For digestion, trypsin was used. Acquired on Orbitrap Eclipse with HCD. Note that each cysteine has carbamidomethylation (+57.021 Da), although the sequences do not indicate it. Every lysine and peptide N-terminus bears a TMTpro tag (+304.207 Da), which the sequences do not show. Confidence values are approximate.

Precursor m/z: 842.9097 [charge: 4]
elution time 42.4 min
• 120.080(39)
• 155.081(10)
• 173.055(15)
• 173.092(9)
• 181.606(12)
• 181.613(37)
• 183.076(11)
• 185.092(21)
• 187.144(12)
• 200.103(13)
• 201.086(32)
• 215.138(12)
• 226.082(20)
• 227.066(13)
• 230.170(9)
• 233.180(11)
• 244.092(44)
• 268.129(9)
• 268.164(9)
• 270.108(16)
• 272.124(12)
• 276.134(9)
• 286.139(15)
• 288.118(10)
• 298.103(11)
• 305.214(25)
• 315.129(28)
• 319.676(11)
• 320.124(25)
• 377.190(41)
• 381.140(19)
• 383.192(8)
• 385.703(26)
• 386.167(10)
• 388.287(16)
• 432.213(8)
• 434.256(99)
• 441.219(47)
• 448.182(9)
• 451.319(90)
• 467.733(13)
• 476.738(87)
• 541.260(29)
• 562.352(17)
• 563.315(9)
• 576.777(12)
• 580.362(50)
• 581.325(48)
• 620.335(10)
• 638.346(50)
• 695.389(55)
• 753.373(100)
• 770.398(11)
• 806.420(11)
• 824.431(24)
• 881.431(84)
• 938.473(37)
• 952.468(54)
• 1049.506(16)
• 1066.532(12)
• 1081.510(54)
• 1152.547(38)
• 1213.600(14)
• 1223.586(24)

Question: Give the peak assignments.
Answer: 451.319 [y1]; 580.362 [y2]; 695.389 [y3]; 824.431 [y4]; 938.473 [y5]; 1066.532 [y6]; 1213.600 [y7]; 434.256 [b1]; 581.325 [b2]; 638.346 [b3]; 753.373 [b4]; 881.431 [b5]; 952.468 [b6]; 1081.510 [b7]; 1152.547 [b8]; 1223.586 [b9]; 562.352 [y2-18]; 806.420 [y4-18]; 1049.506 [y6-17]; 563.315 [b2-18]; 620.335 [b3-18]; 155.081 [int. AT-18]; 173.055 [int. GD]; 173.092 [int. AT]; 183.076 [int. AE-18]; 187.144 [int. TL-28]; 200.103 [int. QA]; 201.086 [int. AE]; 215.138 [int. TL]; 244.092 [int. DQ]; 270.108 [int. DAT-18]; 272.124 [int. AEA]; 276.134 [int. FQ]; 288.118 [int. DAT]; 315.129 [int. DQA]; 320.124 [int. FGD]; 386.167 [int. AAQD]; 448.182 [int. FGDQ]; 120.080 [F immonium]; 305.214 [whole tag]

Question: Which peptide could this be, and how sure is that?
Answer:
1. EFGDQAEAAQDATLTTTTFQNEDEK [very high]

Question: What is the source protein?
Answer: Condensin complex subunit 3 (NCAPG, Q9BPX3), residues 900 to 924.

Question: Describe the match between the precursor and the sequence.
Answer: We calculate m/z 842.9120, so the error is -2.7 ppm.

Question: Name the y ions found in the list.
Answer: y1, y2, y3, y4, y5, y6 and y7.

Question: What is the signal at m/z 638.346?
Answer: m/z 638.346: b3, the first 3 residues (EFG), charge 1+.